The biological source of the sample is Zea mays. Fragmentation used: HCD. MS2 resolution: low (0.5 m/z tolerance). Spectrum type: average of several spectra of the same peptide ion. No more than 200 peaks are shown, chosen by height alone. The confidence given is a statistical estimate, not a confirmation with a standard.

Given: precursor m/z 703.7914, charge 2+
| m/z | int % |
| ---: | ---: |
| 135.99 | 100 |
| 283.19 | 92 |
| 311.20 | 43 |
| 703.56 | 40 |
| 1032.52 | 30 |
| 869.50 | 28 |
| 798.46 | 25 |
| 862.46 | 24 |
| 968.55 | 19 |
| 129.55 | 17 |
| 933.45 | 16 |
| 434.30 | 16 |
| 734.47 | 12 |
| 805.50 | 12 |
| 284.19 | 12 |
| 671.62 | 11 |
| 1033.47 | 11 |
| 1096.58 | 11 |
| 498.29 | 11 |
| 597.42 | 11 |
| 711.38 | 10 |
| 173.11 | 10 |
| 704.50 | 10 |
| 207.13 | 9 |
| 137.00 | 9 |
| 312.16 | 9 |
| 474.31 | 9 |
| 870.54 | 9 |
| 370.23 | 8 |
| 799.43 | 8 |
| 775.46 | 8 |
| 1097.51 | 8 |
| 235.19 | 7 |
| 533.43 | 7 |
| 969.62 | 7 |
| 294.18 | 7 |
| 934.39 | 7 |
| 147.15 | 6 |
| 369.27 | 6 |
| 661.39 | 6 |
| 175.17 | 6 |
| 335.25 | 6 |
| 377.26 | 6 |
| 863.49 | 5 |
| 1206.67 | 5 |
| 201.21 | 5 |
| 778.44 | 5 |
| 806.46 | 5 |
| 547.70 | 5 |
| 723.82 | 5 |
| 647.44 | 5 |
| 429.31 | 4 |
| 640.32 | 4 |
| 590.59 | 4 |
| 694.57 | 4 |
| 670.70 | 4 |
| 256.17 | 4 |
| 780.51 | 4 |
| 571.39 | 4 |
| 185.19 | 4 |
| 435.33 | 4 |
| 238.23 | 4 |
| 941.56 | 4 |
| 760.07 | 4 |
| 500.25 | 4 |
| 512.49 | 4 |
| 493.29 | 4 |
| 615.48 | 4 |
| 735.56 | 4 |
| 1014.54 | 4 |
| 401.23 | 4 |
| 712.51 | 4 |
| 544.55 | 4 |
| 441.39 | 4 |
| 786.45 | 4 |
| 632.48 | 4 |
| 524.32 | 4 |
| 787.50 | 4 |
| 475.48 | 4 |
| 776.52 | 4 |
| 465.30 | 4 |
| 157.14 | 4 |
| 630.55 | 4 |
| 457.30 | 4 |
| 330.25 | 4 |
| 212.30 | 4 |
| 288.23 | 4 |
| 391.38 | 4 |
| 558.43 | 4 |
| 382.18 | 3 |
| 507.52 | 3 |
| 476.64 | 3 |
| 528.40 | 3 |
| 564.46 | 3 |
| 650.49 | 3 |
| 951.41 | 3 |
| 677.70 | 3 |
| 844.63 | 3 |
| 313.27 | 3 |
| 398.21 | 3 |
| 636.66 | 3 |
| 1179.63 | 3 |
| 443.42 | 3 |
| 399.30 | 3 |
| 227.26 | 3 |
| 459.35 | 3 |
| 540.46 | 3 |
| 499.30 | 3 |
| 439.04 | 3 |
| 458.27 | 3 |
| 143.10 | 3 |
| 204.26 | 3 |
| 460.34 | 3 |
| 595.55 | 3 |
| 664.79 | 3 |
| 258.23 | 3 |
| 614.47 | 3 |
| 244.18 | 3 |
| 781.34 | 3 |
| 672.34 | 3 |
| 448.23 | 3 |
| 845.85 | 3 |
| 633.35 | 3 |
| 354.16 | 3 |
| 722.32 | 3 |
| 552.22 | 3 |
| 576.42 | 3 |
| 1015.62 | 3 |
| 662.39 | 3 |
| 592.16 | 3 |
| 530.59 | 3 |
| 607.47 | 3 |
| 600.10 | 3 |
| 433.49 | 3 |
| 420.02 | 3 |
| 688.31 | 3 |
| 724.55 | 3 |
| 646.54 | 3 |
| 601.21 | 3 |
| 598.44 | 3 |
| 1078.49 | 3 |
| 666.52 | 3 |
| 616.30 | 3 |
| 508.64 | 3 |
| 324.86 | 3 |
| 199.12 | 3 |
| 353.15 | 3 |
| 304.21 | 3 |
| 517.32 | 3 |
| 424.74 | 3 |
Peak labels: 147.15 y1+, 283.19 a2+, 294.18 y2+, 311.20 b2+, 474.31 b3+, 475.48 b3+ 13C, 498.29 y4+, 499.30 y4+ 13C, 517.32 a4+, 661.39 y5+, 662.39 y5+ 13C, 775.46 y6+, 776.52 y6+ 13C, 862.46 y7+, 863.49 y7+ 13C, 933.45 y8+, 934.39 y8+ 13C, 1078.49 y9-H2O+, 1096.58 y9+, 1097.51 y9+ 13C
Plausible peptides: {"YFYASNYGM(ox)M(ox)K": "99%"}
Share of listed intensity explained: 25%
Bonds covered: 8 of 10
Order not shown by the fragments: Y1-F2, G8-M9